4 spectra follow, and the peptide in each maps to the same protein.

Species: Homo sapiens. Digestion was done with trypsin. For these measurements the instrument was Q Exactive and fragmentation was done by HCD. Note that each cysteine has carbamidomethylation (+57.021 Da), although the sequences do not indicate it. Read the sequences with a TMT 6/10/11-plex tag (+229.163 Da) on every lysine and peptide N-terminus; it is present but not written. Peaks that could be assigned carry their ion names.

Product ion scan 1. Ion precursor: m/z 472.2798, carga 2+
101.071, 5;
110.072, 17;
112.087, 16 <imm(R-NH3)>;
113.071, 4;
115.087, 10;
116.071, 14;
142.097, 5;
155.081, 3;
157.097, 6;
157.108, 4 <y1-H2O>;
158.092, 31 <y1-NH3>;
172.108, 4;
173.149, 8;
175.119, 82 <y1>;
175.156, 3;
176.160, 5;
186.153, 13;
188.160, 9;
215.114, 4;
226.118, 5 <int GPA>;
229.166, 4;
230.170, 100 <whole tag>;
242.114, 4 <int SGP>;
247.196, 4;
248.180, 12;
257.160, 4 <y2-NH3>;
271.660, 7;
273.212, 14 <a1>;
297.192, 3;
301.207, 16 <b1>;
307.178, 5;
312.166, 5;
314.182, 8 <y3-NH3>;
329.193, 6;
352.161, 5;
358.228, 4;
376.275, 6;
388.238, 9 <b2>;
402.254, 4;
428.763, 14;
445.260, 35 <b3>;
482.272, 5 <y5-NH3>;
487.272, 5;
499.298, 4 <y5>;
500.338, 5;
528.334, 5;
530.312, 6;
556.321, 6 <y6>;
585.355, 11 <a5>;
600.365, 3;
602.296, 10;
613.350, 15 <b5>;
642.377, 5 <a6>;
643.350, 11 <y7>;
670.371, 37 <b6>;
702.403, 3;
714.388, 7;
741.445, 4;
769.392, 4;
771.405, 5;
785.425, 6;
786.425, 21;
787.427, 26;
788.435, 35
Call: ASGPAGVR, 99%

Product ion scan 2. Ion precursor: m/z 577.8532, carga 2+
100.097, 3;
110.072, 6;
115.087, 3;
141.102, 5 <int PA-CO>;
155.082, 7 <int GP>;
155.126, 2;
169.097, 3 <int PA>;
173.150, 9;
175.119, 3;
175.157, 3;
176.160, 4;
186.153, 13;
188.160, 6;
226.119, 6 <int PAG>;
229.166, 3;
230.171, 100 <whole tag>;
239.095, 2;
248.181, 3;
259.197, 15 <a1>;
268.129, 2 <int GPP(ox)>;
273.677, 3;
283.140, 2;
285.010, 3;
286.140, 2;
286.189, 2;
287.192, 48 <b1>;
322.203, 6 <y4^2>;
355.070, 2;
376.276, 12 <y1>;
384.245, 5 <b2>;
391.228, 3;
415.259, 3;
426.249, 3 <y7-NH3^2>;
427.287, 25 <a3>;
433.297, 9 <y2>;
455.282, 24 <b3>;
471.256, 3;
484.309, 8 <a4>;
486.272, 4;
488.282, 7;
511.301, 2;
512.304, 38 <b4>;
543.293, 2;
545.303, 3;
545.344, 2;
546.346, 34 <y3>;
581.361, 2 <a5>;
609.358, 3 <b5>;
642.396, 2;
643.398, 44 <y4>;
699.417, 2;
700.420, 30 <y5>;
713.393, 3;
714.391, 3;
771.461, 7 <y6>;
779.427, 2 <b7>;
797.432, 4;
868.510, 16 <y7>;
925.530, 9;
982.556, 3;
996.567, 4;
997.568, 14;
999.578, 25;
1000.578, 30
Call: GPAGPP(ox)GK, 90%

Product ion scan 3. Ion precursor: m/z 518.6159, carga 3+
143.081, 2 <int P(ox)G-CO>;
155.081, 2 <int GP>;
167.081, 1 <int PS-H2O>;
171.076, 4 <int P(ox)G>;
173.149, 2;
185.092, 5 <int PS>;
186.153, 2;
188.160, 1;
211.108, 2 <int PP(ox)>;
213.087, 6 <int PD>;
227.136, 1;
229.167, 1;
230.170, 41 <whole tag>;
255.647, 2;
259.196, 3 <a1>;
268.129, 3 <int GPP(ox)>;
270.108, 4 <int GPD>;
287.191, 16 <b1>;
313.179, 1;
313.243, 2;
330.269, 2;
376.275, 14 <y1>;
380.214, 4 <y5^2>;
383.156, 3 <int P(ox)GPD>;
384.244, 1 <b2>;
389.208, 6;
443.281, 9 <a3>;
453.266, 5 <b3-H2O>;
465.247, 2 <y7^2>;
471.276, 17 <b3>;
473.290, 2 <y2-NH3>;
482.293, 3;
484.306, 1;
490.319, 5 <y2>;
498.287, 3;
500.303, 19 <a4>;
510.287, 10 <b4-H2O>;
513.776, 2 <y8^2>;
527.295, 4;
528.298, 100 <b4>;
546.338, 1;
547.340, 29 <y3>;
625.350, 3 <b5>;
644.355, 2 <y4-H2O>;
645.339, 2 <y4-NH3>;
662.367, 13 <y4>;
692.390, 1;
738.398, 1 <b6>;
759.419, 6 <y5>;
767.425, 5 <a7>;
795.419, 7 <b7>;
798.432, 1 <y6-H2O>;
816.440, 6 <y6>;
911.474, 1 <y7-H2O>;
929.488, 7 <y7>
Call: GPSGPP(ox)GPDGNK, 90%

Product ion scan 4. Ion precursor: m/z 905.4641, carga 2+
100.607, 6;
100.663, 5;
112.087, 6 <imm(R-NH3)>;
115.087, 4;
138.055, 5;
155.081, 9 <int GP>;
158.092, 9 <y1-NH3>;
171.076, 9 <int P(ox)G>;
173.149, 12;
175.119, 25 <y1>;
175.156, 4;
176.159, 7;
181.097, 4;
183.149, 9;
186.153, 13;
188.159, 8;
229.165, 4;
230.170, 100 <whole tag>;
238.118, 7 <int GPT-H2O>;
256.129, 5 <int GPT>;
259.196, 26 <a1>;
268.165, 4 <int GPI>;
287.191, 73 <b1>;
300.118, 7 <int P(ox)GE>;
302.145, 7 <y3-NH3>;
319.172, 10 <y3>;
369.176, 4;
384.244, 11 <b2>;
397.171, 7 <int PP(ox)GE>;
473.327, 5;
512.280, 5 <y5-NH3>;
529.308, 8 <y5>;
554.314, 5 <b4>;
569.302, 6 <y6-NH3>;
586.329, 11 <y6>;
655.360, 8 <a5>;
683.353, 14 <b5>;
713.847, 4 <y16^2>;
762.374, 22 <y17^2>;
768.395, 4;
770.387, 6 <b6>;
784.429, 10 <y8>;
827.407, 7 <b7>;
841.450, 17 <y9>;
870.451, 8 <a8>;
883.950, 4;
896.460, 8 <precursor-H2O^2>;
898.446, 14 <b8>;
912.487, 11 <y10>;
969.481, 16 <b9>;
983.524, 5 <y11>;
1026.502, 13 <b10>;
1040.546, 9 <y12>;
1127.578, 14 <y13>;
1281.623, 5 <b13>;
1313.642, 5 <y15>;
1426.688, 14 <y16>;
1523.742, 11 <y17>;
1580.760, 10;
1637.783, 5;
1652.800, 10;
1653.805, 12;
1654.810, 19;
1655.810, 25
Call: GPP(ox)GESGAAGPTGPIGSR, 90%

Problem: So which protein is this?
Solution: Collagen alpha-2(I) chain (COL1A2, P08123).

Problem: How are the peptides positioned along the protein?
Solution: GPAGPPGK (133-140), ASGPAGVR (425-432), GPPGESGAAGPTGPIGSR (592-609), GPSGPPGPDGNK (610-621).

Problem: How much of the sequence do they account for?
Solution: 46 of 1366 residues; coverage 3%.